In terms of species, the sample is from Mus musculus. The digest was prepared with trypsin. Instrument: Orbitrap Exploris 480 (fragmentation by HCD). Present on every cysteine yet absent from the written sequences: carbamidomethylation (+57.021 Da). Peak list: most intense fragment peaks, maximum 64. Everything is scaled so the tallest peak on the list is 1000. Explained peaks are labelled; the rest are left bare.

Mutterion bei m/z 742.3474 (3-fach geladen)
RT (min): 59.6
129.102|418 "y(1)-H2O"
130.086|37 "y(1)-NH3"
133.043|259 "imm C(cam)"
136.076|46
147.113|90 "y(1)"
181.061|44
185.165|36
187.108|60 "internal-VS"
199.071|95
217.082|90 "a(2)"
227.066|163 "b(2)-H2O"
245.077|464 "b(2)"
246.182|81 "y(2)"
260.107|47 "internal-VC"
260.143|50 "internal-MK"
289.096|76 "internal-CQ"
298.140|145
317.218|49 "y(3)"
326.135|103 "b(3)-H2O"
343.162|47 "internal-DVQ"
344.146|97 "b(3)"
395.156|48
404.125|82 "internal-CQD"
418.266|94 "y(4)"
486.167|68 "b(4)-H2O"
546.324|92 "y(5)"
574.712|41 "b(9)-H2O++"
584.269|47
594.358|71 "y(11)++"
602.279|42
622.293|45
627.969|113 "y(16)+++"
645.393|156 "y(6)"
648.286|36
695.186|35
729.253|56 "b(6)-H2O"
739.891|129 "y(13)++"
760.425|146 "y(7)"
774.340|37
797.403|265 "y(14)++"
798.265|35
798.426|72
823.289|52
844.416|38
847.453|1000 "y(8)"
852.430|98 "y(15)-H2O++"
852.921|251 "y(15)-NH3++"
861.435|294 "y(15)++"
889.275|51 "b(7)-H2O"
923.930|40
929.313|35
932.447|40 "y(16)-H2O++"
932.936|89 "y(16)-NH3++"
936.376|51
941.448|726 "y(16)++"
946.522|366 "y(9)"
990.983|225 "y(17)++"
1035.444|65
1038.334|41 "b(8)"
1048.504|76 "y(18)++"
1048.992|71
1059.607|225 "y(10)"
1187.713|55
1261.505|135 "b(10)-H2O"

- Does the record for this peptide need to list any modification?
  No, none to report.

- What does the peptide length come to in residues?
  19 residues long.

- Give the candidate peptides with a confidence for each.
  EDVCQDCMKLVSDVQTAVK
Match confidence: 99%